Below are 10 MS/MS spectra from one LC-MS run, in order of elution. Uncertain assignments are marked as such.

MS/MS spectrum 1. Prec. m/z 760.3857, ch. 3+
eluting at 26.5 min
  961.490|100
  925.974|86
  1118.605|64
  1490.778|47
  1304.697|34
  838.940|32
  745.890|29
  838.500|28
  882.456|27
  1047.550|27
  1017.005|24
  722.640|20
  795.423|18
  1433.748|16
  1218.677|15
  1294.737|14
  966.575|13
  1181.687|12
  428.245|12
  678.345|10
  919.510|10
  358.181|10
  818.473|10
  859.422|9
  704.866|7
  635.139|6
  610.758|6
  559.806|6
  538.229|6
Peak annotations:
- 919.510: y8
- 1118.605: y10
- 559.806: y10++
- 1304.697: y12
- 1433.748: y13
- 1490.778: y14
- 745.890: y14++
- 795.423: y15++
- 838.940: y16++
- 882.456: y17++
- 925.974: y18++
- 961.490: y19++
- 1017.005: y20-NH3++
Best hit: ASAQASSSVGESVAQTSEKDVLK, confident
Monoisotopic mass: 2278.1288 Da; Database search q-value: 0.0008; Order not fixed by the main ion series: A1-Q4, S12-V13, A14-Q15, T16-K23

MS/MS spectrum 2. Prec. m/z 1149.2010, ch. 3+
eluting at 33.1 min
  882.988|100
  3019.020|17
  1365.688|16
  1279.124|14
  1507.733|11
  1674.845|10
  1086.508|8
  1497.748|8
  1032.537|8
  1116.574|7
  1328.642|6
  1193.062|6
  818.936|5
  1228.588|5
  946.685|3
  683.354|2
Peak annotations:
- 1365.688: y12
- 683.354: y12++
- 1086.508: y21++
- 1193.062: y23++
- 1228.588: y24++
- 1279.124: y25++
- 1328.642: y26++
Best hit: M[Oxidation]VGENNEVTANVGGGSSSN[Deamidated]KMPTLEEYGTNLTK, possible / M[Oxidation]VGENNEVTAN[Deamidated]VGGGSSSNKMPTLEEYGTNLTK, unlikely
These differ only in where the modification sits.

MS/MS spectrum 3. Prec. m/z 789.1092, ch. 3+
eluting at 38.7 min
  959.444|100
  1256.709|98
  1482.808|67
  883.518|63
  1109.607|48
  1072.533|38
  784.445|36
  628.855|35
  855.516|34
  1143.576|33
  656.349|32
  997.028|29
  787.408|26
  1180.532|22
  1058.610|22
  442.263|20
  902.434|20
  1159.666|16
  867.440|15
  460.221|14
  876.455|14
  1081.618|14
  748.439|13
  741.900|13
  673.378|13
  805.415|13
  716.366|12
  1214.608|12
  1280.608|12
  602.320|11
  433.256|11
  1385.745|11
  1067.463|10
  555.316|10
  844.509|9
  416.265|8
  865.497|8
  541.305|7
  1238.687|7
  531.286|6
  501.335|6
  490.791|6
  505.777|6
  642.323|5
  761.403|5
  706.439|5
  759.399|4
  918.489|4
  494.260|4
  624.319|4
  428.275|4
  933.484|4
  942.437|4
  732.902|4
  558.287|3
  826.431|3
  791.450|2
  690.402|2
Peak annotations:
- 501.335: y4
- 844.509: y7
- 1058.610: y9
- 1159.666: y10
- 1256.709: y11
- 628.855: y11++
- 1385.745: y12
- 1482.808: y13
- 741.900: y13++
- 791.450: y14++
- 656.349: b5
- 784.445: b6
- 883.518: b7
- 442.263: b7++
- 490.791: b8++
- 1109.607: b9
- 555.316: b9++
- 761.403: b13++
- 876.455: b15++
- 997.028: b17++
- 1238.687: y11-H2O
- 732.902: y13-H2O++
- 865.497: b7-H2O
- 433.256: b7-H2O++
- 867.440: b15-H2O++
- 855.516: a7
- 1081.618: a9
Best hit: [Formyl]-RFQPVKVPEPTVDETIQILK, likely

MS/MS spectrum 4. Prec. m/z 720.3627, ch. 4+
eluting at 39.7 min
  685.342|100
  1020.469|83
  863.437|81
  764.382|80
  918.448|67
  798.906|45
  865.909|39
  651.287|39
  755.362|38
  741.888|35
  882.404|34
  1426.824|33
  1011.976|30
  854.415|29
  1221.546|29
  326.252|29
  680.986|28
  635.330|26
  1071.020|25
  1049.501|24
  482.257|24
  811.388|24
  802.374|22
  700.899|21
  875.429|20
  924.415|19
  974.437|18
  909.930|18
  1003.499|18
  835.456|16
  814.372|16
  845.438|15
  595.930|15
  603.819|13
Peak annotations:
- 603.819: y10++
- 685.342: y11++
- 741.888: y12++
- 798.906: y13++
- 635.330: b6
- 764.382: b7
- 863.437: b8
- 854.415: y14-NH3++
- 918.448: y15-NH3++
- 1049.501: y17-NH3++
- 845.438: b8-H2O
- 835.456: a8
Best hit: LVLLGDEVYQQNIYQDERPFISSK, carrying an aluminium ion in place of three protons (+23.958 Da) at an undetermined site, possible

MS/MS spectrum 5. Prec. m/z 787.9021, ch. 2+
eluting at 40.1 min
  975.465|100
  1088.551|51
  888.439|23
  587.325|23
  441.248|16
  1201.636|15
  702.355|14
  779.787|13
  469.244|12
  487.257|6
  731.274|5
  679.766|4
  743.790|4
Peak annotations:
- 587.325: y5
- 702.355: y6
- 888.439: y7
- 975.465: y8
- 1088.551: y9
- 1201.636: y10
- 487.257: b4
- 469.244: b4-H2O
Best hit: EPFLISWN[Deamidated]GVQQR, confident
Monoisotopic mass: 1573.7889 Da; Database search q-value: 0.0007; Order not fixed by the main ion series: E1-F3, G9-R13

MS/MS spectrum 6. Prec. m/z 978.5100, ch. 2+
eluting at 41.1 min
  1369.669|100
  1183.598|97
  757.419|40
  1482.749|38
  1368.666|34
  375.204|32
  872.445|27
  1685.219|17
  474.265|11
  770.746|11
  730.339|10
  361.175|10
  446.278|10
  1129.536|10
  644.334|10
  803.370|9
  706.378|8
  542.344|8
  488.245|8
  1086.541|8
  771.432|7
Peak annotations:
- 644.334: y6
- 757.419: y7
- 872.445: y8
- 1086.541: y10
- 1183.598: y11
- 1369.669: y13
- 1482.749: y14
- 375.204: b3
- 474.265: b4
- 446.278: a4
Best hit: IFNVLGEPVDN[Deamidated]LGPVDTR, probable
Monoisotopic mass: 1955.0000 Da; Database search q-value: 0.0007; Order not fixed by the main ion series: I1-N3, G6-E7, V9-D10, G13-R18

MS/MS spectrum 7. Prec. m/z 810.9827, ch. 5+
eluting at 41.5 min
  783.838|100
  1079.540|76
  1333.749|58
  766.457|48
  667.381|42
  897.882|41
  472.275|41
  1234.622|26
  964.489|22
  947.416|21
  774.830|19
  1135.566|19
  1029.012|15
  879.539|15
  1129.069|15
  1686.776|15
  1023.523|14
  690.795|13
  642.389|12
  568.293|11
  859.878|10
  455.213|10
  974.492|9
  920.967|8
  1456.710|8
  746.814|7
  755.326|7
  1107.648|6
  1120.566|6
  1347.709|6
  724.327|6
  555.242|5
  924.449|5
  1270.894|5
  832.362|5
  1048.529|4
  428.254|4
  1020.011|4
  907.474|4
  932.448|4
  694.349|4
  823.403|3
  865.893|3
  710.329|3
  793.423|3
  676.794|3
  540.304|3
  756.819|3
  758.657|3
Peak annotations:
- 472.275: y4
- 642.389: y6
- 1048.529: y9
- 1135.566: y10
- 568.293: y10++
- 1234.622: y11
- 1347.709: y12
- 920.967: y16++
- 964.489: y17++
- 1029.012: y18++
- 1079.540: y19++
- 1129.069: y20++
- 690.795: b13++
- 755.326: b14++
- 783.838: b15++
- 832.362: b16++
- 555.242: b16+++
- 897.882: b17++
- 947.416: b18++
- 1020.011: y18-H2O++
- 1120.566: y20-NH3++
- 746.814: b14-NH3++
- 774.830: b15-H2O++
Best hit: GKEM[Oxidation]SKAESETGEEGPMVTESDIQHIVSSW[Dioxidation]TGIPVEK, possible

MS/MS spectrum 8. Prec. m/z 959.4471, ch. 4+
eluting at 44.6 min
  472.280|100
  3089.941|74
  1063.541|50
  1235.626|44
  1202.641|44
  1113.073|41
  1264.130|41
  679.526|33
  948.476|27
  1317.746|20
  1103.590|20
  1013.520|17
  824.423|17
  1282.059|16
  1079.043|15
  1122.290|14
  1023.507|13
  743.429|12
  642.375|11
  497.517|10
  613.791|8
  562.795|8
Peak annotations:
- 472.280: y4
- 642.375: y6
- 743.429: y7
- 1103.590: y10
- 1202.641: y11
- 1013.520: y18++
- 1235.626: y22++
- 1264.130: y23++
Best hit: EMSKAESETGEEGPM[Oxidation]VTESDIQ[Deamidated]HIVSSWTGIPVEK, unlikely / EMSKAESETGEEGPM[Oxidation]VTESDIQHIVSSWTGIPVEK as its M+1 isotope, unlikely
Either deamidation, or the instrument picked a heavier isotope.

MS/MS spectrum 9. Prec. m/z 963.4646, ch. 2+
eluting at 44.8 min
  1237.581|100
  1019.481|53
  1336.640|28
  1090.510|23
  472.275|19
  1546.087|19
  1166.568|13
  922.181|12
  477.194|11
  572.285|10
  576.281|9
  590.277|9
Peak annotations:
- 1019.481: y8
- 1090.510: y9
- 1237.581: y10
- 1336.640: y11
- 477.194: b4
- 590.277: b5
- 576.281: y4-NH3
- 572.285: b5-H2O
Best hit: SM[Oxidation]LELVFAPAEEW[Dioxidation]ISR, unlikely

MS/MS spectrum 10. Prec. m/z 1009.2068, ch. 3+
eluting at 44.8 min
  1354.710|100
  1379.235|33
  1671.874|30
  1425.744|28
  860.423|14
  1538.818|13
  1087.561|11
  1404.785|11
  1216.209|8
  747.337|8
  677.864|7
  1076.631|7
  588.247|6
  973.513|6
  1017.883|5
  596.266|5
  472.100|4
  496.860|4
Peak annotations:
- 747.337: y6
- 860.423: y7
- 973.513: y8
- 1087.561: y9
- 1354.710: y12
- 677.864: y12++
- 1425.744: y13
- 1538.818: y14
- 1379.235: y25++
- 596.266: b6
- 1671.874: b16
- 588.247: y4-NH3
Best hit: GPNPETPEILKPDVIAPGLNILAAW[Dioxidation]PDR, unlikely

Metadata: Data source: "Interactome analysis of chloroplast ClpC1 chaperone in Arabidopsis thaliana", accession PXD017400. Organism(s): Arabidopsis thaliana. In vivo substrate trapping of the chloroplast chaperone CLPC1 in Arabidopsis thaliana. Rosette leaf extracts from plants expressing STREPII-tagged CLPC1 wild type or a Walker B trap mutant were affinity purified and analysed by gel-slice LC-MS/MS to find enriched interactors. Sample details: material: rosette leaf, StrepTactin affinity eluate. Proteolytic enzyme: trypsin. Mass spectrometer: Q Exactive.